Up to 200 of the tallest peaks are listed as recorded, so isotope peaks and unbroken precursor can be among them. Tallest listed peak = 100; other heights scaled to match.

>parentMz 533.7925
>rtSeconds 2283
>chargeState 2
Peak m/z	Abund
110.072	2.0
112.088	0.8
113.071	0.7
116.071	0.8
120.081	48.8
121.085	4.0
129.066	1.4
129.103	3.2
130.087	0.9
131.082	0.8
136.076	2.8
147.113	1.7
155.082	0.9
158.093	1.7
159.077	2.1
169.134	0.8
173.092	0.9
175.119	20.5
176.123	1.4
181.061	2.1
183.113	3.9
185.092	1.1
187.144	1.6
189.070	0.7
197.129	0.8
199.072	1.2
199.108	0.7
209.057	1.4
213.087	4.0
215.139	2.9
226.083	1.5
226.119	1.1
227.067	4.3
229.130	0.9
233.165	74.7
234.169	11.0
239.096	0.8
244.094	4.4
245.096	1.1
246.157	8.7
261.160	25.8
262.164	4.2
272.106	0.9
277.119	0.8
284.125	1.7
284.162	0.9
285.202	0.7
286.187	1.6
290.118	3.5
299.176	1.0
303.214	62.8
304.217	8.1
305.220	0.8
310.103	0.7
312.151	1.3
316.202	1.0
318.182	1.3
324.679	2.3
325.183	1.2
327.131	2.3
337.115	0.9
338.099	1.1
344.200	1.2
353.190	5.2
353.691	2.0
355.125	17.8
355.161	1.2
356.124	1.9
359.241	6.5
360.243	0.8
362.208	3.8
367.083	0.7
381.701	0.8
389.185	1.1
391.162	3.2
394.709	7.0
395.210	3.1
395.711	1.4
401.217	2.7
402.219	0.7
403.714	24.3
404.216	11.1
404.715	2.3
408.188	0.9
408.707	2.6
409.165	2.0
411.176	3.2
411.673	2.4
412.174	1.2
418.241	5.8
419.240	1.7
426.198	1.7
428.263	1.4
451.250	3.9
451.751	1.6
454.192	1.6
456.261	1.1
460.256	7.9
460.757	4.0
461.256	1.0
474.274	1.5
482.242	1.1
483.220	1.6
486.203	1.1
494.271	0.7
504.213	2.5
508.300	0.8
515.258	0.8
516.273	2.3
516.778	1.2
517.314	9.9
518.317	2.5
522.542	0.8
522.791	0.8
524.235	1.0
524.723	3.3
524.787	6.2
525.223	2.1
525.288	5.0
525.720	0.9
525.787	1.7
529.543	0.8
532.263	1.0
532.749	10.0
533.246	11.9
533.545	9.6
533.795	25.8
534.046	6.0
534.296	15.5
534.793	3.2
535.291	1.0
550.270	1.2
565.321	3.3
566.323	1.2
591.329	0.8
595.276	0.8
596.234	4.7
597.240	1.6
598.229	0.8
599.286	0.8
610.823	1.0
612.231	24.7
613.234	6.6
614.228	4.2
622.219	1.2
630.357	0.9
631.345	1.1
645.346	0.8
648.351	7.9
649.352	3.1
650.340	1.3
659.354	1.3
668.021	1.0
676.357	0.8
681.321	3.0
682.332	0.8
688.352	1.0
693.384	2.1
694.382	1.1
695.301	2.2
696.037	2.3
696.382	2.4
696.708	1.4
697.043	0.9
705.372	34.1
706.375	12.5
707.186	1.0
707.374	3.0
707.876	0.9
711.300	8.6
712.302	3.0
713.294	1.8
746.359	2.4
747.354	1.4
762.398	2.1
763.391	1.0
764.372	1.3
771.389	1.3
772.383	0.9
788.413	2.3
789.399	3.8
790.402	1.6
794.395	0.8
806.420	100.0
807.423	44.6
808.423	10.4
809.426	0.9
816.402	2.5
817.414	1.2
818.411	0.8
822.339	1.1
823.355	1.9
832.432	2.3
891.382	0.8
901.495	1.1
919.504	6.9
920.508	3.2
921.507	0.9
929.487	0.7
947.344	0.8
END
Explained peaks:
ion	m/z
y1	175.119
y2	303.214
y3	418.241
y4	517.314
y5	648.351
y5++	324.679
y6	705.372
y6++	353.190
y7	806.420
y7++	403.714
y8	919.504
y8++	460.256
b2	261.160
b3	362.208
b5	550.270
b7	764.372
y1-NH3	158.093
y2-H2O	285.202
y2-NH3	286.187
y6-NH3	688.352
y7-H2O	788.413
y7-NH3	789.399
y7-H2O++	394.709
y8-H2O	901.495
y8-H2O++	451.250
b3-H2O	344.200
b4-H2O	401.217
b7-H2O	746.359
a2	233.165
precursor-H2O++	524.787
internal-TG-CO	131.082
internal-TG	159.077
internal-LT-CO	187.144
internal-GM	189.070
internal-LT-H2O	197.129
internal-LT	215.139
internal-TGM-H2O	272.106
internal-TGM	290.118
internal-TGMV	389.185
imm(R-NH3)	112.088
imm(F)	120.081
imm(F) 13C	121.085
y1 13C	176.123
a2 13C	234.169
b2 13C	262.164
y2 13C	304.217
y2 13C2	305.220
y5++ 13C	325.183
y6++ 13C	353.691
y7-H2O++ 13C	395.210
y7-H2O++ 13C2	395.711
b4-H2O 13C	402.219
y7++ 13C	404.216
y7++ 13C2	404.715
y3 13C	419.240
y8-H2O++ 13C	451.751
y8++ 13C	460.757
y8++ 13C2	461.256
y4 13C	518.317
precursor-H2O++ 13C	525.288
precursor-H2O++ 13C2	525.787
y5 13C	649.352
y6 13C	706.375
y6 13C2	707.374
y7-NH3 13C	790.402
y7 13C	807.423
y7 13C2	808.423
y7 13C3	809.426
y8 13C	920.508
y8 13C2	921.507
Suggested sequence: FLTGMVDKR (confident)
Modifications: none
Molecular formula: C47H79N13O13S
Theoretical neutral mass: 1065.5641 Da
Error: +5.9 ppm
Protein's organism: Homo sapiens
Stretches of unproven order: none

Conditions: In terms of species, the sample is from Homo sapiens. Tandem mass spectra were obtained by HCD.